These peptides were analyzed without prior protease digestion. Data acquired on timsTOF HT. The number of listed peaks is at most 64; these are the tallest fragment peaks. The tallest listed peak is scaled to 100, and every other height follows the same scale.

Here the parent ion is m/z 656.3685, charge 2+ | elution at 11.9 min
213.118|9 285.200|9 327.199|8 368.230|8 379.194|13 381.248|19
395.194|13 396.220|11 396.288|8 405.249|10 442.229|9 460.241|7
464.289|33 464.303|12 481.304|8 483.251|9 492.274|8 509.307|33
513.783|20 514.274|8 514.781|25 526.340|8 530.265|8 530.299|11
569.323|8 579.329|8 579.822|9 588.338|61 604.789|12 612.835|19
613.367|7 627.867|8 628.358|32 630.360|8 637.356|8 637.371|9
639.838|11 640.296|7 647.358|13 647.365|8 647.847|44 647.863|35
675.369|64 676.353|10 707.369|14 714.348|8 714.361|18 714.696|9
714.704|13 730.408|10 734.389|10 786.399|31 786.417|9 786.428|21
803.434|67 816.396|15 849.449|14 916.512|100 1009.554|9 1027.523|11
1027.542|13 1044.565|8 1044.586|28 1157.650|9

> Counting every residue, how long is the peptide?
12 amino acid residues.

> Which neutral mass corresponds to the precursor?
With 1.00728 as the proton mass, (m/z − 1.00728) × 2 = 1310.722 Da.

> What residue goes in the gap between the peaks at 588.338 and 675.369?
Taking the difference yields 87.031, in agreement with serine (S), residue mass 87.032.

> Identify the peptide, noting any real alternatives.
GPIQLQSPSKEK
How sure: almost certain
Alternatives: none

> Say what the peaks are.
y8 916.512
y7 803.434
y6 675.369
y5 588.338
precursor-NH3++ 647.847
b5 509.307
y7-NH3 786.399
y9-H2O++ 513.783
b7-NH3 707.369
b4-NH3 379.194
y9-NH3 1027.542
b4 396.220
internal PSKE 442.229
b6 637.371
y10 1157.650
b5-NH3 492.274
y10++ 579.329
precursor-H2O++ 647.365
y11++ 627.867
a4 368.230
y9-NH3++ 514.274
y9 1044.565

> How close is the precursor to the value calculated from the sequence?
We calculate m/z 656.3670, so the error is +2.3 ppm.

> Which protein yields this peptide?
Scavenger receptor cysteine-rich domain-containing protein DMBT1 (Dmbt1, Q60997), residues 2016 to 2027.

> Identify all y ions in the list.
y5, y6, y7, y8, y9, y10 and y11.

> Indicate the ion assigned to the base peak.
m/z 916.512, ion y8, the last 8 residues (LQSPSKEK), charge 1+.